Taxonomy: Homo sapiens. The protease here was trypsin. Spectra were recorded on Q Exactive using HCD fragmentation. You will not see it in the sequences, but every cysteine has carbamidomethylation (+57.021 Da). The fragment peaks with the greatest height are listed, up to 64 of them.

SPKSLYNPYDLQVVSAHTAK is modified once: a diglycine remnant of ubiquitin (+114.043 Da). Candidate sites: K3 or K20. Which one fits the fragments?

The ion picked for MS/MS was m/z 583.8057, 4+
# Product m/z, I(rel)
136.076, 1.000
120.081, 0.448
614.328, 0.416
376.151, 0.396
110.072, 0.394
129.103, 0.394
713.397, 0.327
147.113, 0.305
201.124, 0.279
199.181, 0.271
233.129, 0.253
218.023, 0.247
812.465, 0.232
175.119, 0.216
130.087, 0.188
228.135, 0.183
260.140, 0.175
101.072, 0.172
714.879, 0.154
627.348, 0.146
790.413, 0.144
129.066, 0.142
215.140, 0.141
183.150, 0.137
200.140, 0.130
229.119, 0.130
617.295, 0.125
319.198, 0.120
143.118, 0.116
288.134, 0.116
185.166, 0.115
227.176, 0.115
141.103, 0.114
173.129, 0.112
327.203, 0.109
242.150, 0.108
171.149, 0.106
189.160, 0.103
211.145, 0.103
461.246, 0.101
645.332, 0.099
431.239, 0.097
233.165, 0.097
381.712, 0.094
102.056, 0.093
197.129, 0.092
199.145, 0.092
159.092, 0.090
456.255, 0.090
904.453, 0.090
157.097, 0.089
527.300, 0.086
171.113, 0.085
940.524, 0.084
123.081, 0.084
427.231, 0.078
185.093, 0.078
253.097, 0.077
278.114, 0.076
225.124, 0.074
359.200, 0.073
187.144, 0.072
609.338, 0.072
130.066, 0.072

The modification must be on K3, not on K20, to fit y1 at 147.113, y6 at 614.328 and y7 at 713.397. So it is K3: SPK[+114.0429]SLYNPYDLQVVSAHTAK.

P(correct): 99%
Fragment ions: imm(Q) at 101.072, imm(H) at 110.072, y1-H2O at 129.103, y1-NH3 at 130.087, imm(Y) at 136.076, y1 at 147.113, a2 at 157.097, VV-CO internal at 171.149, b2 at 185.093, VV internal at 199.145, y2-H2O at 200.140, y2-NH3 at 201.124, QV internal at 228.135, DL internal at 229.119, LQ internal at 242.150, YN internal at 278.114, y3 at 319.198, QVV internal at 327.203, PYD internal at 376.151, b3 at 427.231, y4 at 456.255, y5 at 527.300, b5-H2O at 609.338, y6 at 614.328, PYDLQ internal at 617.295, b5 at 627.348, y7 at 713.397, y13++ at 714.879, b6 at 790.413, y8 at 812.465, b7 at 904.453, y9 at 940.524